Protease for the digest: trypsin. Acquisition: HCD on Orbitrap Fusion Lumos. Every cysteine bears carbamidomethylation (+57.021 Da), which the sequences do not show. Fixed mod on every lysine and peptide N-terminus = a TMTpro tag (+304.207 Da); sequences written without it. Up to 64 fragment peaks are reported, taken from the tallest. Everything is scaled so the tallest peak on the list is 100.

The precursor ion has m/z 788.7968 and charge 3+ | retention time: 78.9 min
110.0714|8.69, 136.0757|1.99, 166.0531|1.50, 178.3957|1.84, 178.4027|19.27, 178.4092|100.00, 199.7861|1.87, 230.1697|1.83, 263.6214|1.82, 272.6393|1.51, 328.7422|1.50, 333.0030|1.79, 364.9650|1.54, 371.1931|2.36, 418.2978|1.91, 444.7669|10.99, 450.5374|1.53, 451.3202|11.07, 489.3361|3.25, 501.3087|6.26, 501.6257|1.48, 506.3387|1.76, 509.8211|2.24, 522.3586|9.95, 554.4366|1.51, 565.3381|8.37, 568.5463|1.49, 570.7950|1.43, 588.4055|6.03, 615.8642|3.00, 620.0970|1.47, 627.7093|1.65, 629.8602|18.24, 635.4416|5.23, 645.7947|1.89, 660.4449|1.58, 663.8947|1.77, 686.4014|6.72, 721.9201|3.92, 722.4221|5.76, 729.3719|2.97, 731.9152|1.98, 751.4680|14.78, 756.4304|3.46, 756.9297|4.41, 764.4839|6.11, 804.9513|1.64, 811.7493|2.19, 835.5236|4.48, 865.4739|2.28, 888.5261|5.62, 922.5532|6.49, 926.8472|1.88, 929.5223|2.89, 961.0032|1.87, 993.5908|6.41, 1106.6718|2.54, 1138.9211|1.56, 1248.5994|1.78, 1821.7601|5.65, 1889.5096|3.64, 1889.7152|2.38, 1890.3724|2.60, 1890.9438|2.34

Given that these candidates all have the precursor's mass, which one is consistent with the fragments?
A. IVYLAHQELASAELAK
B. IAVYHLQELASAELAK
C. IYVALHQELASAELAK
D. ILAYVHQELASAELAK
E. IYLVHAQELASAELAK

It's B: IAVYHLQELASAELAK. b and y ions matched in the spectrum: 15 for A, 20 for B, 16 for C, 15 for D and 15 for E.

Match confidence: 99%
What each peak is:
mz,ion
629.8602,b8^2
751.4680,b4
451.3202,y1
444.7669,b5^2
522.3586,y2
110.0714,H immonium
565.3381,b7^2
686.4014,b9^2
922.5532,y6
993.5908,y7
501.3087,b6^2
764.4839,y4
588.4055,b3
722.4221,b10^2 isotope
888.5261,b5
635.4416,y3
835.5236,y5
756.9297,b11-NH3^2
721.9201,b10^2
756.4304,b11-H2O^2
489.3361,b2
929.5223,y14-H2O^2
1106.6718,y8
371.1931,LQE internal
865.4739,b13^2
136.0757,Y immonium
418.2978,b1